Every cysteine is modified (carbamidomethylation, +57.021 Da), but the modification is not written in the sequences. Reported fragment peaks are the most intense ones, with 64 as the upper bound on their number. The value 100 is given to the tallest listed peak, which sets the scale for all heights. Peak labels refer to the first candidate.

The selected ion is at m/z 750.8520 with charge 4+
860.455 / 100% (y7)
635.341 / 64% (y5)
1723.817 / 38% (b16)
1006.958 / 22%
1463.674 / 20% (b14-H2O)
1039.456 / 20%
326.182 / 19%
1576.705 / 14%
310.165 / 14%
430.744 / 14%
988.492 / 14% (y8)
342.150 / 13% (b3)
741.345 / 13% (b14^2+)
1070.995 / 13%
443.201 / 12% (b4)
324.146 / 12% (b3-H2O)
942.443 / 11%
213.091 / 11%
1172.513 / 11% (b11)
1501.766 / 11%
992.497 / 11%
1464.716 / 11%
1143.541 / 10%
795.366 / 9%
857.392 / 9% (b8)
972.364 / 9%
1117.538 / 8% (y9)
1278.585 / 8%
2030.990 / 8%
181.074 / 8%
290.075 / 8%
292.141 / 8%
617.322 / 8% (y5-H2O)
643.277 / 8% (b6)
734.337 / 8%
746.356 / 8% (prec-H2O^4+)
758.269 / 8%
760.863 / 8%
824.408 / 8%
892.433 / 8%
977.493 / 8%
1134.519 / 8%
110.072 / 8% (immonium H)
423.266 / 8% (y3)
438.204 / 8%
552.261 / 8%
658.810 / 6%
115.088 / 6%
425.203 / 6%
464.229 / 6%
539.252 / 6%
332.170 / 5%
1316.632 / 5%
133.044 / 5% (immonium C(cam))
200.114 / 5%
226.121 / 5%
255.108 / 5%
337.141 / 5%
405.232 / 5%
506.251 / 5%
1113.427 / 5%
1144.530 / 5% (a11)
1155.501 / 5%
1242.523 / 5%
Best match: GFHTEADVDSLHATIECEQPQPDLYK
Posterior probability: 0.90
Calculated monoisotopic mass: 2999.3607 Da
Precursor mass error: +6.1 ppm
Cleavages seen: 12 of 25
Measured neutral mass: 2999.379 Da
Residues whose order the peaks leave open: G1-H3, E5-A6, D7-V8, D9-L11, H12-T14, I15-E16, P20-Q21, P22-D23, L24-K26

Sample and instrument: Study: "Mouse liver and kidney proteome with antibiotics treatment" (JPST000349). Source species: Mus musculus. Enzyme used for proteolysis: trypsin. Instrument used: TripleTOF 5600.